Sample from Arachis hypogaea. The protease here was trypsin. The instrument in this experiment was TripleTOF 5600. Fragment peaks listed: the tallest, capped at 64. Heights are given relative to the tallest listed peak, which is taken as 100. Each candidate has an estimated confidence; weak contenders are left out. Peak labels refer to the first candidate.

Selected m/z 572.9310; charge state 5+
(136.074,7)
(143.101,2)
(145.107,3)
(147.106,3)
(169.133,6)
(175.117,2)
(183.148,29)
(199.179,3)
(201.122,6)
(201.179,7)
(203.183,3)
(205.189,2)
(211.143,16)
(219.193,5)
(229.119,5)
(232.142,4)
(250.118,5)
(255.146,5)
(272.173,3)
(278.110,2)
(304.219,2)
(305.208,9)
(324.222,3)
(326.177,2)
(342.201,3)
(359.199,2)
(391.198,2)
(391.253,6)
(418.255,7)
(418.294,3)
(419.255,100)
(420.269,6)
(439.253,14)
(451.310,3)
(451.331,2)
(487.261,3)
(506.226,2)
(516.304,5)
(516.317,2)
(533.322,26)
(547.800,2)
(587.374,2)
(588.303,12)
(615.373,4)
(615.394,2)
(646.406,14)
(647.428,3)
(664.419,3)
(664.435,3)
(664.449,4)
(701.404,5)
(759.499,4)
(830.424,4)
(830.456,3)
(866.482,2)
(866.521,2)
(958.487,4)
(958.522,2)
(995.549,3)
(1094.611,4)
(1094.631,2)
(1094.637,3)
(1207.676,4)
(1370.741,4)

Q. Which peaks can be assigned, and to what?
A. 451.310 [y(1) +K[iTRAQ8plex]], 304.219 [y(2)^2+ +R], 664.435 [y(3) +G], 866.482 [y(5) +SD], 995.549 [y(6) +E], 1094.611 [y(7) +V], 547.800 [y(7)^2+], 1207.676 [y(8) +L], 1370.741 [y(9) +Y], 419.255 [b(1) +[iTRAQ8plex]-N], 516.304 [b(2) +P], 615.373 [b(3) +V], 391.253 [a(1)], 587.374 [a(3)], 342.201 [internal LID], 391.198 [internal INY], 439.253 [internal PLID], 136.074 [imm(Y)], 305.208 [intact tag]

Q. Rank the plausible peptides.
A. [iTRAQ8plex]-NPVPIPLIDINYLVESDGRK[iTRAQ8plex] [0.99]

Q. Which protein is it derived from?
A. Water stress and hypersensitive response domain-containing protein (Ahy_A07g031510, A0A445C427), residues 85 to 104 (other genes whose proteins hold it: 1).